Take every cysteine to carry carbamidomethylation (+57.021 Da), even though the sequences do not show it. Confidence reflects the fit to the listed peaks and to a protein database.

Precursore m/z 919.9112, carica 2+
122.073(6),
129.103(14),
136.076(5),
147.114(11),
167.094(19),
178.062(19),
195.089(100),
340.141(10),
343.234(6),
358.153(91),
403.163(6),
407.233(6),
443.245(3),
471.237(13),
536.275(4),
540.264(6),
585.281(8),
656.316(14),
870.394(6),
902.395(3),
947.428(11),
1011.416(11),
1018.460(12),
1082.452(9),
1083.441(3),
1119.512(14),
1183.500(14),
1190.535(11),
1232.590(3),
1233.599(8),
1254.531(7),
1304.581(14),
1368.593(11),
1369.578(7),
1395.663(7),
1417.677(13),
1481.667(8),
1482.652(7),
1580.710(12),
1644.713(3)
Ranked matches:
1) GHYLNATAGT[Formyl]CEEM[Oxidation]IK (prob. 45%)
2) GHYLNATAGT[Formyl]CEEM[Oxidation]LK (prob. 45%)
These differ only by I and L, which have the same mass.
Precursor neutral mass: 1837.808 Da
Explained peaks for the leading candidate: 129.103: y1-18; 136.076: Y immonium; 147.114: y1; 167.094: a2; 195.089: b2; 340.141: b3-18; 343.234: y3-64; 358.153: b3; 407.233: y3; 443.245: a4; 471.237: b4; 536.275: y4; 585.281: b5; 656.316: b6; 1011.416: y8; 1018.460: y9-64; 1082.452: y9; 1183.500: y10; 1190.535: y11-64; 1254.531: y11; 1304.581: y12-64; 1368.593: y12; 1417.677: y13-64; 1481.667: y13; 1644.713: y14

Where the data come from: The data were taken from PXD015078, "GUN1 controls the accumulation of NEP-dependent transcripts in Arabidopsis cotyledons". Material from Arabidopsis thaliana was analysed. Soluble protein extracts from 6-day-old seedlings grown on plates with or without the plastid translation inhibitor lincomycin were analysed by DDA proteomics to find chloroplast transit peptide fragments. Wild type and gun1 mutants were compared; the runs here are wild type (Col-0) only. Recorded for this sample: strain: Col-0; genotype: wild type; material: seedlings (cotyledons); treatment: none (no lincomycin); time: 6 days after sowing; extract: soluble protein fraction. Protease for the digest: trypsin. What were the spectra measured on? Q Exactive.